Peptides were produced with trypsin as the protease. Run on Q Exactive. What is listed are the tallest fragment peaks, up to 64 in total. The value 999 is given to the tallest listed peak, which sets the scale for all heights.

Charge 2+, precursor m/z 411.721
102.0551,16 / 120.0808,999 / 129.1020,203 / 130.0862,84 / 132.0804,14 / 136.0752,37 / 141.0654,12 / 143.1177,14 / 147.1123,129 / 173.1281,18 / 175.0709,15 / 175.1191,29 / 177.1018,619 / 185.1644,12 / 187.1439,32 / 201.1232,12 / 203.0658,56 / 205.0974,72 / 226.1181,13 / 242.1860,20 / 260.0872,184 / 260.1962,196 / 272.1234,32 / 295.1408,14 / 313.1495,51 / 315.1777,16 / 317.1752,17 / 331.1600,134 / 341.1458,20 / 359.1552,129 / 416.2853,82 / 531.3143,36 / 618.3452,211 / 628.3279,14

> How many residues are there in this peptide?
Residues: 8.

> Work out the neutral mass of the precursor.
In daltons, 821.427, from (m/z − 1.00728) × 2.

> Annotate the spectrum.
y1+ +K	147.1123
y2+ +I	260.1962
y4+ +GV	416.2853
y5+ +D	531.3143
y6+ +S	618.3452
b2+ +GF	205.0974
y1-H2O+	129.1020
y1-NH3+	130.0862
y2-H2O+	242.1860
a2+	177.1018
int(SD-CO)	175.0709
int(SD)	203.0658
int(SDG)	260.0872
int(DGV)	272.1234
int(SDGV)	359.1552
imm. F	120.0808

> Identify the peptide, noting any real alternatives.
1. GFSDGVIK, probability 0.99